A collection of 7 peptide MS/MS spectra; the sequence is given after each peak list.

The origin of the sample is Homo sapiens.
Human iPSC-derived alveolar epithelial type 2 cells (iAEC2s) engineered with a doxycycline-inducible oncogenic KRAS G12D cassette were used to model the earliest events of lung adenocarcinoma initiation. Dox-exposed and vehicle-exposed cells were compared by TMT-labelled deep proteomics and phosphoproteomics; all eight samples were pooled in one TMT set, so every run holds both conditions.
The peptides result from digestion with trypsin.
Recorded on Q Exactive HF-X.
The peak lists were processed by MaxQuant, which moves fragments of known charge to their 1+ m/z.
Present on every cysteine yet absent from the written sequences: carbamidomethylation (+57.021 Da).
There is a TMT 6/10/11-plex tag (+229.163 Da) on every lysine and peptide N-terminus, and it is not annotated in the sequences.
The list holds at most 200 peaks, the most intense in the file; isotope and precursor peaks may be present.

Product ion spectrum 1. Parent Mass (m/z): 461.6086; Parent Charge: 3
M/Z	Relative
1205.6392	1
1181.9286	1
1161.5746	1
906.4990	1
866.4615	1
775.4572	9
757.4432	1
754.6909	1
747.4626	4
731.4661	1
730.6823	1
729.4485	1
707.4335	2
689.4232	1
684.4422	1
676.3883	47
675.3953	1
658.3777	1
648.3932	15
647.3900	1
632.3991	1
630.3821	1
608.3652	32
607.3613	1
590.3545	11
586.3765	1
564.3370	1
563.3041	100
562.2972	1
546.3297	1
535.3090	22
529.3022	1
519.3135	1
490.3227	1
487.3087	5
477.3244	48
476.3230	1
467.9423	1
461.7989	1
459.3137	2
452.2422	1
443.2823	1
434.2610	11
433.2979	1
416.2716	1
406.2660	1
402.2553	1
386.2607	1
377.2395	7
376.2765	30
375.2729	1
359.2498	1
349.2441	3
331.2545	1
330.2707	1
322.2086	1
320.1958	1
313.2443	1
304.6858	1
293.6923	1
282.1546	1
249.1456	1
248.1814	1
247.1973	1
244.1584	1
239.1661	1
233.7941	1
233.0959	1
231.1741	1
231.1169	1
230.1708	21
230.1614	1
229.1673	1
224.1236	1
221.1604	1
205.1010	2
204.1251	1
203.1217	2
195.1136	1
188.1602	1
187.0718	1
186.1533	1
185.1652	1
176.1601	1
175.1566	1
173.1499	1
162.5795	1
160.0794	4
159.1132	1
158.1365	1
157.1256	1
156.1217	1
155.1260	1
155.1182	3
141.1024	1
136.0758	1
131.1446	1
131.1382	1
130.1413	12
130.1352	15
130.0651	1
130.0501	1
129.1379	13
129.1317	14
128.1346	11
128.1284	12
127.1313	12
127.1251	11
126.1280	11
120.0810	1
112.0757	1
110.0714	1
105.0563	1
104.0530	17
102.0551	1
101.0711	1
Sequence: FGELVMTK (confidence 0.99)
Assigned peaks:
- imm(E), 102.0551
- imm(M), 104.0530
- imm(M) isotope, 105.0563
- imm(F), 120.0810
- reporter ion, 126.1280
- reporter ion, 127.1251
- reporter ion, 127.1313
- reporter ion, 128.1284
- reporter ion, 128.1346
- reporter ion, 129.1317
- reporter ion, 129.1379
- reporter ion, 130.1352
- reporter ion, 130.1413
- reporter ion, 131.1382
- reporter ion, 131.1446
- internal GE, 187.0718
- internal VM-CO, 203.1217
- internal VM-CO isotope, 204.1251
- internal MT-CO, 205.1010
- y2-H2O 2+, 230.1614
- tag ion, 230.1708
- internal VM, 231.1169
- tag ion isotope, 231.1741
- internal MT, 233.0959
- y2 2+, 239.1661
- y3 2+, 304.6858
- a1, 349.2441
- y1-NH3, 359.2498
- y1, 376.2765
- b1, 377.2395
- a2, 406.2660
- b2, 434.2610
- y2-H2O, 459.3137
- y2, 477.3244
- a3, 535.3090
- b3, 563.3041
- y3-H2O, 590.3545
- y3, 608.3652
- a4, 648.3932
- b4-H2O, 658.3777
- b4, 676.3883
- y4-H2O, 689.4232
- y4, 707.4335
- a5, 747.4626
- b5-H2O, 757.4432
- b5, 775.4572
- b6, 906.4990

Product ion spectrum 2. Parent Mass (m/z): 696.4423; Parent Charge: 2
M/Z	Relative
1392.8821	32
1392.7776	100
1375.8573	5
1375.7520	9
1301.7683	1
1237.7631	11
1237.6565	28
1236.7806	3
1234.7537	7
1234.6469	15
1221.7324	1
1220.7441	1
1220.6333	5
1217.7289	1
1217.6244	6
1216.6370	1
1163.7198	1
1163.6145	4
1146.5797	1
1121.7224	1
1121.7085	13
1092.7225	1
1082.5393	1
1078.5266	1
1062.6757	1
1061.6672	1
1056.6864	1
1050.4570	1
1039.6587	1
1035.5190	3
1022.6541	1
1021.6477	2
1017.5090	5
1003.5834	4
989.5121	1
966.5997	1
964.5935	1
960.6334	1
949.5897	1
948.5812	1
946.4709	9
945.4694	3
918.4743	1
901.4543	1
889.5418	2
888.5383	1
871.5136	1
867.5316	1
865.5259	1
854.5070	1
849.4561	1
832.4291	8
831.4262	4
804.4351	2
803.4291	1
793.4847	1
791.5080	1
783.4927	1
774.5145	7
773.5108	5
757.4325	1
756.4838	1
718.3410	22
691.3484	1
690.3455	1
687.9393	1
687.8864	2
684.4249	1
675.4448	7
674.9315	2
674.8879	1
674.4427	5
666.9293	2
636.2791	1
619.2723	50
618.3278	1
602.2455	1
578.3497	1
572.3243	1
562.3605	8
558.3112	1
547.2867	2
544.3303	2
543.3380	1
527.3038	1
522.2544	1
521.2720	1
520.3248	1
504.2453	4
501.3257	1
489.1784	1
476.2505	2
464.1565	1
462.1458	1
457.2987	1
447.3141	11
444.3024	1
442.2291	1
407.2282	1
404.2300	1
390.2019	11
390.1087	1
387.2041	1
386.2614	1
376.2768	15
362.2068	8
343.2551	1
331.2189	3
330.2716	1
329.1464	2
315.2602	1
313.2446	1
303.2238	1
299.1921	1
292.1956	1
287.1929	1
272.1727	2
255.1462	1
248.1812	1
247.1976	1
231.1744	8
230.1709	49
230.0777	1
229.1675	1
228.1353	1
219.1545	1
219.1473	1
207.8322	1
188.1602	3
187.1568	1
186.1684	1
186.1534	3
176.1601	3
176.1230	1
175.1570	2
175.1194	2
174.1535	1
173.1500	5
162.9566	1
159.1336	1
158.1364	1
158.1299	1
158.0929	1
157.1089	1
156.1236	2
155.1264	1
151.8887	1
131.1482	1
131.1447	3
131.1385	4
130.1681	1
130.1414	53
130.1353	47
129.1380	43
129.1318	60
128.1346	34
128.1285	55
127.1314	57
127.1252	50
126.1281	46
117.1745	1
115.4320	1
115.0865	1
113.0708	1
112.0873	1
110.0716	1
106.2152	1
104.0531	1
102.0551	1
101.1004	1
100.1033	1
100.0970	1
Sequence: TIGYKVPR (confidence 0.90)
Assigned peaks:
- imm(R-NH3), 112.0873
- reporter ion, 126.1281
- reporter ion, 127.1252
- reporter ion, 127.1314
- reporter ion, 128.1285
- reporter ion, 128.1346
- reporter ion, 129.1318
- reporter ion, 129.1380
- reporter ion, 130.1353
- reporter ion, 130.1414
- reporter ion, 131.1385
- reporter ion, 131.1447
- reporter ion, 131.1482
- y1-H2O, 157.1089
- y1-NH3, 158.0929
- y1, 175.1194
- y1 isotope, 176.1230
- tag ion, 230.1709
- tag ion isotope, 231.1744
- y2-NH3, 255.1462
- y2, 272.1727
- a1, 303.2238
- b1, 331.2189
- b2, 444.3024
- b3, 501.3257
- parent-NH3 2+, 687.9393
- y6, 948.5812
- b5, 1021.6477
- b5 isotope, 1022.6541
- y7, 1061.6672

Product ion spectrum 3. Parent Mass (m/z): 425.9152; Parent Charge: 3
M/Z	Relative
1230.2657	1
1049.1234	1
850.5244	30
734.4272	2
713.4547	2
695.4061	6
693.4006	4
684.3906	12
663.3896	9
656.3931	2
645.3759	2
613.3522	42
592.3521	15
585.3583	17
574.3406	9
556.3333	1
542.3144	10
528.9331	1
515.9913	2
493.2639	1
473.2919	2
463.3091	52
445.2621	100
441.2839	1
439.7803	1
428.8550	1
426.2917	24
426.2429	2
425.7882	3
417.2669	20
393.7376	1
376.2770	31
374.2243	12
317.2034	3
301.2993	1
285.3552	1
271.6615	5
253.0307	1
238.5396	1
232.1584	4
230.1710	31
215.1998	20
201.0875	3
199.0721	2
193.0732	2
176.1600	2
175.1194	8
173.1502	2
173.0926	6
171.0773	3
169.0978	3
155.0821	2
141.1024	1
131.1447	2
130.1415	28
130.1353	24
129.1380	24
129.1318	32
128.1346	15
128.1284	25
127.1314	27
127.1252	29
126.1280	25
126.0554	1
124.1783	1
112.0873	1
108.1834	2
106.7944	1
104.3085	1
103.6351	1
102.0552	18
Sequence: SGAPAAESK (confidence 0.99)
Assigned peaks:
- imm(E), 102.0552
- reporter ion, 126.1280
- reporter ion, 127.1252
- reporter ion, 127.1314
- reporter ion, 128.1284
- reporter ion, 128.1346
- reporter ion, 129.1318
- reporter ion, 129.1380
- reporter ion, 130.1353
- reporter ion, 130.1415
- reporter ion, 131.1447
- internal AP-CO, 141.1024
- internal AP, 169.0978
- internal AE-CO, 173.0926
- internal AE, 201.0875
- tag ion, 230.1710
- y2 2+, 232.1584
- b1, 317.2034
- b2, 374.2243
- y1, 376.2770
- a3, 417.2669
- b3, 445.2621
- y2, 463.3091
- b4, 542.3144
- y3-H2O, 574.3406
- a5, 585.3583
- y3, 592.3521
- b5, 613.3522
- y4-H2O, 645.3759
- a6, 656.3931
- y4, 663.3896
- b6, 684.3906
- y5, 734.4272

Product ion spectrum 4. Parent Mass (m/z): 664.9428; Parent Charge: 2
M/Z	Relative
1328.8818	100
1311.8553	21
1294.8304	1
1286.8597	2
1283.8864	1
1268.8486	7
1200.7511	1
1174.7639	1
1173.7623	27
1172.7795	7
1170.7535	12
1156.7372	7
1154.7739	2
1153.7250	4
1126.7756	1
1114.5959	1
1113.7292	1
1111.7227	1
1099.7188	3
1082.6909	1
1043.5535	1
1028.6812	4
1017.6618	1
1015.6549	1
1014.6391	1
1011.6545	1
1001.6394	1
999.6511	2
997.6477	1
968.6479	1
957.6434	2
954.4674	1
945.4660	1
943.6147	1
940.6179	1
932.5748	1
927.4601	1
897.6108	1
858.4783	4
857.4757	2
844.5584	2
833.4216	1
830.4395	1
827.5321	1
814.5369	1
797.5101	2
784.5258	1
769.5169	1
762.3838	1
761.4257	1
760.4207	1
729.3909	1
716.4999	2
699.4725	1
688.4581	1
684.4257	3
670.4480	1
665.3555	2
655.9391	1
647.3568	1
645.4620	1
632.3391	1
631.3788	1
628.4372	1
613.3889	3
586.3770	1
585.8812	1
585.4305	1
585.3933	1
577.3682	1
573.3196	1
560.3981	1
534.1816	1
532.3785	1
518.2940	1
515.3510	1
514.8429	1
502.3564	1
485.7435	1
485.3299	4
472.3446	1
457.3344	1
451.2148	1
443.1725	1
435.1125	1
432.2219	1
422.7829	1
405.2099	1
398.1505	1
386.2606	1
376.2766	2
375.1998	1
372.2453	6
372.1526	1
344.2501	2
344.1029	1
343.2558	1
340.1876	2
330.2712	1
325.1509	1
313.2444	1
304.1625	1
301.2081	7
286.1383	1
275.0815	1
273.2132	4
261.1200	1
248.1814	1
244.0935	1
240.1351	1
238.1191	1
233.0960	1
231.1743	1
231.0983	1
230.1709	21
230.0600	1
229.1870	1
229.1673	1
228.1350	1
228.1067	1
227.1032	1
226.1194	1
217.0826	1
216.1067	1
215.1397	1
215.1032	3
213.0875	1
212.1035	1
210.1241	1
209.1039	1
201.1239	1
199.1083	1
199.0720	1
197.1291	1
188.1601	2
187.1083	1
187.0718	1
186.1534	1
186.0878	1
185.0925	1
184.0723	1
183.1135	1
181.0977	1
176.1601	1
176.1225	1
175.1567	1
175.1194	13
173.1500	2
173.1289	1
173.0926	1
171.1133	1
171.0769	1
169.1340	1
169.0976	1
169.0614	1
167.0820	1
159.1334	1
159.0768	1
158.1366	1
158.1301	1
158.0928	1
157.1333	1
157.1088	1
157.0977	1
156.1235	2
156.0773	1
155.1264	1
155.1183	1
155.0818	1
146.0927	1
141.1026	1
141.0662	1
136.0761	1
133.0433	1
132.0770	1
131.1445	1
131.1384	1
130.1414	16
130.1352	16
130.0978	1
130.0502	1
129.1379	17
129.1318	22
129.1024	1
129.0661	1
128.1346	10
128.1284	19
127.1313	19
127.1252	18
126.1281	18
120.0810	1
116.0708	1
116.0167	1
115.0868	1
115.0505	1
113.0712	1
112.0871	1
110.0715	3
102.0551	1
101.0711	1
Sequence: AALQALKR (confidence 0.99)
Assigned peaks:
- imm(Q), 101.0711
- imm(R-NH3), 112.0871
- reporter ion, 126.1281
- reporter ion, 127.1252
- reporter ion, 127.1313
- reporter ion, 128.1284
- reporter ion, 128.1346
- reporter ion, 129.1318
- reporter ion, 129.1379
- reporter ion, 130.1352
- reporter ion, 130.1414
- reporter ion, 131.1384
- reporter ion, 131.1445
- y1-H2O, 157.1088
- y1-NH3, 158.0928
- y1, 175.1194
- y1 isotope, 176.1225
- tag ion, 230.1709
- tag ion isotope, 231.1743
- a1, 273.2132
- b1, 301.2081
- a2, 344.2501
- b2, 372.2453
- y5 2+, 422.7829
- a3, 457.3344
- b3, 485.3299
- y7 2+, 514.8429
- y2-NH3, 515.3510
- y2, 532.3785
- a4, 585.3933
- b4, 613.3889
- y3-NH3, 628.4372
- y3, 645.4620
- parent-H2O 2+, 655.9391
- b5, 684.4257
- y4-NH3, 699.4725
- y4, 716.4999
- a6, 769.5169
- b6, 797.5101
- y5-NH3, 827.5321
- y5, 844.5584
- y6-NH3, 940.6179
- y6, 957.6434
- y7-NH3, 1011.6545
- y7, 1028.6812
- a7, 1126.7756
- b7, 1154.7739
- parent, 1328.8818

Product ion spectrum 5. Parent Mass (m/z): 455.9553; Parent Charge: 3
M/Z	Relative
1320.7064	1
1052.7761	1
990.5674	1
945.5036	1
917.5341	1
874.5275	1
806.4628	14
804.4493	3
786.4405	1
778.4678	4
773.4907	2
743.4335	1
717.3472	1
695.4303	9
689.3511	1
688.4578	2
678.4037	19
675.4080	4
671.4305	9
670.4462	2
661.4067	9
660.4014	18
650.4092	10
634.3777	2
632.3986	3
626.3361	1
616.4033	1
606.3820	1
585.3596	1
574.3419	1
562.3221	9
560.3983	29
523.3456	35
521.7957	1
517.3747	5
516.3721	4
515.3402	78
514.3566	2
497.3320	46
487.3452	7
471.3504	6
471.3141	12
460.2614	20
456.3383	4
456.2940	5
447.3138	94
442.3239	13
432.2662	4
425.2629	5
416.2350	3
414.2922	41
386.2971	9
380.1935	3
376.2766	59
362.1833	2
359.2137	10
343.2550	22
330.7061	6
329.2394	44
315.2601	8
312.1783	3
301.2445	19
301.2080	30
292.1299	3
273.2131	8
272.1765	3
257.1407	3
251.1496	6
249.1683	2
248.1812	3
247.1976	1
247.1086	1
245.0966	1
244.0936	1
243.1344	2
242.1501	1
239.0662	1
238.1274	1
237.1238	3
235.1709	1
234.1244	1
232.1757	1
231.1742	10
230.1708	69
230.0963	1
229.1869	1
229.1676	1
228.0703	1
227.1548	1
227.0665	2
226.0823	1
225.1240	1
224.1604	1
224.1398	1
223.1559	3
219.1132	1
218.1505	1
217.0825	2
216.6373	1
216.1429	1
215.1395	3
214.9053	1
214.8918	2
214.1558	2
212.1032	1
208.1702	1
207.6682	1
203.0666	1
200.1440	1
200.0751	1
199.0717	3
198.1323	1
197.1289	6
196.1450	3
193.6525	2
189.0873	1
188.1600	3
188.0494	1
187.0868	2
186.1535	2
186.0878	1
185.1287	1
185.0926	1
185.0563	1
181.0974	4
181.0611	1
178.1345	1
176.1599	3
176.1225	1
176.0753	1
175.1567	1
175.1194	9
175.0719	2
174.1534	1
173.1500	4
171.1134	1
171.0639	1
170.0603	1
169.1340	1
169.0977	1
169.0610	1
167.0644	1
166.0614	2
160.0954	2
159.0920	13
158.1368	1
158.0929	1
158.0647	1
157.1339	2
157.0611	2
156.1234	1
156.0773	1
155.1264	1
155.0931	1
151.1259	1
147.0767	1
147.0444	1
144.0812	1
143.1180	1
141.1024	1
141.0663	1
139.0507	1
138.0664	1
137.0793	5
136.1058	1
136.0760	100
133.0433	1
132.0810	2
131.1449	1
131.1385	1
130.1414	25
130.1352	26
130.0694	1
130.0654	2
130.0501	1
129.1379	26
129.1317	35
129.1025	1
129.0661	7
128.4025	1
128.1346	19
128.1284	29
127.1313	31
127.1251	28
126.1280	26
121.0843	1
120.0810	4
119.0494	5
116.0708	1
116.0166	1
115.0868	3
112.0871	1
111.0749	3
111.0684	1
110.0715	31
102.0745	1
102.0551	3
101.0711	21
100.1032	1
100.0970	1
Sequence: AITYQIAK (confidence 0.99)
Assigned peaks:
- imm(Q), 101.0711
- imm(Q) isotope, 102.0745
- reporter ion, 126.1280
- reporter ion, 127.1251
- reporter ion, 127.1313
- reporter ion, 128.1284
- reporter ion, 128.1346
- reporter ion, 129.1317
- reporter ion, 129.1379
- reporter ion, 130.1352
- reporter ion, 130.1414
- reporter ion, 131.1385
- reporter ion, 131.1449
- imm(Y), 136.0760
- imm(Y) isotope, 137.0793
- internal IA-CO, 157.1339
- internal IA, 185.1287
- internal IT-H2O, 197.1289
- internal IT-H2O isotope, 198.1323
- internal QI-CO, 214.1558
- internal IT, 215.1395
- internal IT isotope, 216.1429
- tag ion, 230.1708
- tag ion isotope, 231.1742
- tag ion 2nd isotope, 232.1757
- internal QI, 242.1501
- a1, 273.2131
- internal YQ, 292.1299
- b1, 301.2080
- y1, 376.2766
- a2, 386.2971
- b2, 414.2922
- y2, 447.3138
- a3, 487.3452
- b3-H2O, 497.3320
- b3, 515.3402
- y3, 560.3983
- a4, 650.4092
- y4-H2O, 670.4462
- y4-NH3, 671.4305
- b4, 678.4037
- y4, 688.4578
- a5, 778.4678
- b5, 806.4628

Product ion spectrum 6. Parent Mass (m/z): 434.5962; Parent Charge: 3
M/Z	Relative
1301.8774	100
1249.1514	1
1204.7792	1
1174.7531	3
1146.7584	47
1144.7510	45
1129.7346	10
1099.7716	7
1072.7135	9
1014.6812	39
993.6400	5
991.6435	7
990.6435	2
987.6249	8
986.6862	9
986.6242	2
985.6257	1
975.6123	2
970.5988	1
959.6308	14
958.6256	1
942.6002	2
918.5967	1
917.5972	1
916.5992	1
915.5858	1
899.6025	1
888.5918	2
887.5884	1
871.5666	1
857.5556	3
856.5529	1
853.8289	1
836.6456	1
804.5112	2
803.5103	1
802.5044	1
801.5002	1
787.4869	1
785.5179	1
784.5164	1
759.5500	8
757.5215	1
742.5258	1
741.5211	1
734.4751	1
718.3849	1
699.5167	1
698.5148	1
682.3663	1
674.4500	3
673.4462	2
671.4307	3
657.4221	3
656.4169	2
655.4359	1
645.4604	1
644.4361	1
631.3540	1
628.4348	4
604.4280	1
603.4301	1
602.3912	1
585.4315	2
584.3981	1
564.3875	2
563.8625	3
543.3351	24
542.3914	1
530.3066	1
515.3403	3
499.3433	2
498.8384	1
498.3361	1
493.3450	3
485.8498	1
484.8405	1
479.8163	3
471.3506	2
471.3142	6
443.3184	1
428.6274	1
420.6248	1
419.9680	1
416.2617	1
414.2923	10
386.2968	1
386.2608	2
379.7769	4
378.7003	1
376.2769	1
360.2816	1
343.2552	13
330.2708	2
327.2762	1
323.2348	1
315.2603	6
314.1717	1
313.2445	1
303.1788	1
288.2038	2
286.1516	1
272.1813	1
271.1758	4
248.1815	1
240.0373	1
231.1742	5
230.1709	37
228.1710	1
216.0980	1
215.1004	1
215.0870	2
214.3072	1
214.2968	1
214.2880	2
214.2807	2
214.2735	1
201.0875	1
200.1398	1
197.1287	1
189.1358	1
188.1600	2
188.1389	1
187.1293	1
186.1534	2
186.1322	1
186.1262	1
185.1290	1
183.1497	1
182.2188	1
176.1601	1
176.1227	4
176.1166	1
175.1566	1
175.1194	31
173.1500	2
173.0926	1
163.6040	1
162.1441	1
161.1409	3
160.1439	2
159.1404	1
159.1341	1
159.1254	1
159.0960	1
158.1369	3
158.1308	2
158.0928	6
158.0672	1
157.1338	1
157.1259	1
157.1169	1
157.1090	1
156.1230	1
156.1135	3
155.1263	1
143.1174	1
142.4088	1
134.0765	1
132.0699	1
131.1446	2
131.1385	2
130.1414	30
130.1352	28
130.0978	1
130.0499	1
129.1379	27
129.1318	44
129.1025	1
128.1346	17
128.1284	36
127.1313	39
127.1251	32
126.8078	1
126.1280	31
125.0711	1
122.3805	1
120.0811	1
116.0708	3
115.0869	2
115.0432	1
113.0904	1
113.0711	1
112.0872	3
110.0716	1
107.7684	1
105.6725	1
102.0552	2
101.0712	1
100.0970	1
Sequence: LQISTNLQR (confidence 0.85); alternatively something else (confidence 0.15)
Assigned peaks:
- imm(Q), 101.0712
- imm(R-NH3), 112.0872
- imm(R-NH3) isotope, 113.0904
- reporter ion, 126.1280
- reporter ion, 127.1251
- reporter ion, 127.1313
- reporter ion, 128.1284
- reporter ion, 128.1346
- reporter ion, 129.1318
- reporter ion, 129.1379
- reporter ion, 130.1352
- reporter ion, 130.1414
- reporter ion, 131.1385
- reporter ion, 131.1446
- y1-H2O, 157.1090
- y1-NH3, 158.0928
- y1-NH3 isotope, 159.0960
- y1, 175.1194
- y1 isotope, 176.1227
- tag ion, 230.1709
- tag ion isotope, 231.1742
- y2-NH3, 286.1516
- y2, 303.1788
- a1, 315.2603
- b1, 343.2552
- y3, 416.2617
- a2, 443.3184
- b2, 471.3142
- y4, 530.3066
- b3, 584.3981
- y5, 631.3540
- b4, 671.4307
- y6, 718.3849

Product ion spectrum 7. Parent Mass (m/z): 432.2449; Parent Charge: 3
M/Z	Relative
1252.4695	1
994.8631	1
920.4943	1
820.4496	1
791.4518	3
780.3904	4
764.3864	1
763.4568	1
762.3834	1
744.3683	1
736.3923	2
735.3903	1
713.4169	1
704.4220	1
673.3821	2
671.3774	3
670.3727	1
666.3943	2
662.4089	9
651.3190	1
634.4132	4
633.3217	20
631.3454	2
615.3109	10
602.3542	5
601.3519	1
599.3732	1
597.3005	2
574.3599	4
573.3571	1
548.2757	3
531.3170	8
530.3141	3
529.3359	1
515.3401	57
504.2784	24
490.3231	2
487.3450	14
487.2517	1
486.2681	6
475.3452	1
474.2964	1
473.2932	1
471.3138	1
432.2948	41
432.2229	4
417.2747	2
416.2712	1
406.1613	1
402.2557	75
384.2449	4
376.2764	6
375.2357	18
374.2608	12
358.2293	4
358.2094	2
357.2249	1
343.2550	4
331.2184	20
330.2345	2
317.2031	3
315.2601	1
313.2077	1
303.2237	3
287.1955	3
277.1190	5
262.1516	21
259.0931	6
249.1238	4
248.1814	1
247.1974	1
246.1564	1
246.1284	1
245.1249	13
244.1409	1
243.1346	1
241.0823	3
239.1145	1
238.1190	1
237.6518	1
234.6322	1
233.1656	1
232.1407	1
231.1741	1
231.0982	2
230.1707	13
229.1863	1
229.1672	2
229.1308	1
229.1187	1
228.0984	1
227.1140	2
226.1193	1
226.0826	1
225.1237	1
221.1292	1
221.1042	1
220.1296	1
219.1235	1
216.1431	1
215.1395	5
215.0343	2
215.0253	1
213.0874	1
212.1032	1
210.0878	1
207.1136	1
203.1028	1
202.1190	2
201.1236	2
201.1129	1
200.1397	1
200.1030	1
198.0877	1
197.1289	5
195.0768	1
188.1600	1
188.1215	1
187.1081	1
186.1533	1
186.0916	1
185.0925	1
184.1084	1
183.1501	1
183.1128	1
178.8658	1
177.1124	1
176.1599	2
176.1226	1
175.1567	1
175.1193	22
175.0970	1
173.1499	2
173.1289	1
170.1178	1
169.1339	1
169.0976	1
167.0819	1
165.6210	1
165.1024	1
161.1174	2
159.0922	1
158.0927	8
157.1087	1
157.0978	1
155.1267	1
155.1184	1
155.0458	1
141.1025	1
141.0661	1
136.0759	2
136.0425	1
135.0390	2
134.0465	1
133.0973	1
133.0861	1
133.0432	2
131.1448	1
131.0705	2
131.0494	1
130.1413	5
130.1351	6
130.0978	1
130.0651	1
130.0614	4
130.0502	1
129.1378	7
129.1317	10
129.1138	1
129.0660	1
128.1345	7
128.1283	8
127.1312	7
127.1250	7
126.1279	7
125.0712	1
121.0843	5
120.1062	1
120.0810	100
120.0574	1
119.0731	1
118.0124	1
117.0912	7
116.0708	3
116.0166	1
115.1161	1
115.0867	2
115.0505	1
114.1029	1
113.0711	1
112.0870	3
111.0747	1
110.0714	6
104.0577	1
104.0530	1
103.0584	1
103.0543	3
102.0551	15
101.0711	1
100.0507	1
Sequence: TALFEEISR (confidence 0.99)
Assigned peaks:
- imm(E), 102.0551
- imm(E) isotope, 103.0584
- imm(R-NH3), 112.0870
- imm(F), 120.0810
- imm(F) isotope, 121.0843
- reporter ion, 126.1279
- reporter ion, 127.1250
- reporter ion, 127.1312
- reporter ion, 128.1283
- reporter ion, 128.1345
- imm(R), 129.1138
- reporter ion, 129.1317
- reporter ion, 129.1378
- reporter ion, 130.1351
- reporter ion, 130.1413
- reporter ion, 131.1448
- y1-H2O, 157.1087
- y1-NH3, 158.0927
- internal IS-CO, 173.1289
- y1, 175.1193
- y1 isotope, 176.1226
- internal IS-H2O, 183.1128
- y3 2+, 188.1215
- internal IS, 201.1236
- internal EI-CO, 215.1395
- internal EI-CO isotope, 216.1431
- internal EI-H2O, 225.1237
- tag ion, 230.1707
- internal EE-CO, 231.0982
- tag ion isotope, 231.1741
- internal EE-H2O, 241.0823
- internal EI, 243.1346
- y2-H2O, 244.1409
- y2-NH3, 245.1249
- y2-NH3 isotope, 246.1284
- internal FE-CO, 249.1238
- internal EE, 259.0931
- y2, 262.1516
- internal FE, 277.1190
- a1, 303.2237
- b1, 331.2184
- y3-H2O, 357.2249
- y3-NH3, 358.2094
- a2, 374.2608
- y3, 375.2357
- b2-H2O, 384.2449
- b2, 402.2557
- internal FEE, 406.1613
- y4-H2O, 486.2681
- y4-NH3, 487.2517
- a3, 487.3450
- y4, 504.2784
- b3, 515.3401
- y5-H2O, 615.3109
- y5, 633.3217
- a4, 634.4132
- b4, 662.4089
- y6-H2O, 762.3834
- a5, 763.4568
- y6, 780.3904
- b5, 791.4518
- b6, 920.4943